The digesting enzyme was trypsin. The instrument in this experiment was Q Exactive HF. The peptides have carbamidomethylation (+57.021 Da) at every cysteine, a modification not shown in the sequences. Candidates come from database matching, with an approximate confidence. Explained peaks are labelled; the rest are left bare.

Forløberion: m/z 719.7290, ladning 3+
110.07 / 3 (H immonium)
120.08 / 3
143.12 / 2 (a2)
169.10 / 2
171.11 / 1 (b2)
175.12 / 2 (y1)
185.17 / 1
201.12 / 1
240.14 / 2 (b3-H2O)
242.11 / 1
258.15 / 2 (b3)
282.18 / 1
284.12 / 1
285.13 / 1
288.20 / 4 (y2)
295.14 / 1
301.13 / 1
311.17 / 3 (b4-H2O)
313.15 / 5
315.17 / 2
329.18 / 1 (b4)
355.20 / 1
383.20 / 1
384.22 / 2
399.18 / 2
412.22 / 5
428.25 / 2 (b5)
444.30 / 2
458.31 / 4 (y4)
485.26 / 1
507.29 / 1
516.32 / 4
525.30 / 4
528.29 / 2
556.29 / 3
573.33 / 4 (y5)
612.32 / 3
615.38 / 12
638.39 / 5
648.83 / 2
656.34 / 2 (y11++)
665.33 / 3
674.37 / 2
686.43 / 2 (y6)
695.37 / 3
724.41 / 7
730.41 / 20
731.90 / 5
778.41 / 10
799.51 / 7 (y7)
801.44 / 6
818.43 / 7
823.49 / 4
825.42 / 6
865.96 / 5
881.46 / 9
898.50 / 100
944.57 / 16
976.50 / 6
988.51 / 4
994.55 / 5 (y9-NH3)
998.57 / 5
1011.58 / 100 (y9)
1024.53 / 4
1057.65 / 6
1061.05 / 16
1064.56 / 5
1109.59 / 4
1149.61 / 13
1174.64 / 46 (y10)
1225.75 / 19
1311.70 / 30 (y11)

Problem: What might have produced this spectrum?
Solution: GLSAVAAYLHYPDIIDVALR [99%]
Likely interfering peptide: IPGSAVLIFNVHVIDFHNPADVVEIR, charge 4, m/z 718.64; its peaks: b4 355.20, y4 516.32, b6 525.30, y5 615.38, b7 638.39, y6 730.41, y8 898.50, y10 1149.61